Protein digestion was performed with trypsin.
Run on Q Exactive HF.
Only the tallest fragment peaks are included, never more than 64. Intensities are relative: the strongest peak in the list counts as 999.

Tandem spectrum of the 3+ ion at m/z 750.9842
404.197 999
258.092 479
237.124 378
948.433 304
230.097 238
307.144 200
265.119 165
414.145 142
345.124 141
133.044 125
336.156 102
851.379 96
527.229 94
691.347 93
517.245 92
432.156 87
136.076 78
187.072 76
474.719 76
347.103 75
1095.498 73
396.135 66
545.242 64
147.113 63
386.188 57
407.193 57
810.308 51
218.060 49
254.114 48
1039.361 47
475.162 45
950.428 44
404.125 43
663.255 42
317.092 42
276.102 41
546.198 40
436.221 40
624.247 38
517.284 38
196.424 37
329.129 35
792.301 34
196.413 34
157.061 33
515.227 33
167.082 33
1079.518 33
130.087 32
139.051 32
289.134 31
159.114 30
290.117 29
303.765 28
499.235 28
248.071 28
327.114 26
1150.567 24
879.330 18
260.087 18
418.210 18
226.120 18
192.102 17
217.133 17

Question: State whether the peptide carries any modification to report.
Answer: Yes, specifically carbamidomethylation on C6, carbamidomethylation on C9, carbamidomethylation on C14 and carbamidomethylation on C19.

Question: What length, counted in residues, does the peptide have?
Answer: It has 20 residues.

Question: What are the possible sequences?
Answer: {"TYAAGC[Carbamidomethyl]GEC[Carbamidomethyl]SVFPC[Carbamidomethyl]SSIPC[Carbamidomethyl]K": "99%"}

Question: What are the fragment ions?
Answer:
- 147.113: y1
- 307.144: y2
- 404.197: y3
- 517.284: y4
- 691.347: y6
- 851.379: y7
- 948.433: y8
- 474.719: y8(2+)
- 1095.498: y9
- 265.119: b2
- 336.156: b3
- 407.193: b4
- 624.247: b6
- 810.308: b8
- 130.087: y1-NH3
- 289.134: y2-H2O
- 290.117: y2-NH3
- 386.188: y3-H2O
- 663.255: b7-H2O
- 792.301: b8-H2O
- 1039.361: b10-H2O
- 237.124: a2
- 187.072: int(GE)
- 218.060: int(GC[Carbamidomethyl])
- 230.097: int(PC[Carbamidomethyl]-CO)
- 248.071: int(C[Carbamidomethyl]S)
- 258.092: int(PC[Carbamidomethyl])
- 327.114: int(PC[Carbamidomethyl]S-H2O)
- 345.124: int(PC[Carbamidomethyl]S)
- 347.103: int(C[Carbamidomethyl]GE)
- 404.125: int(GC[Carbamidomethyl]GE)
- 432.156: int(PC[Carbamidomethyl]SS)
- 545.242: int(PC[Carbamidomethyl]SSI)
- 133.044: immonium C(cam)
- 136.076: immonium Y

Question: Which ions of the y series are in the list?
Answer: y1, y2, y3, y4, y6, y7, y8 and y9.

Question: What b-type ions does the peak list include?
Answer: b2, b3, b4, b6 and b8.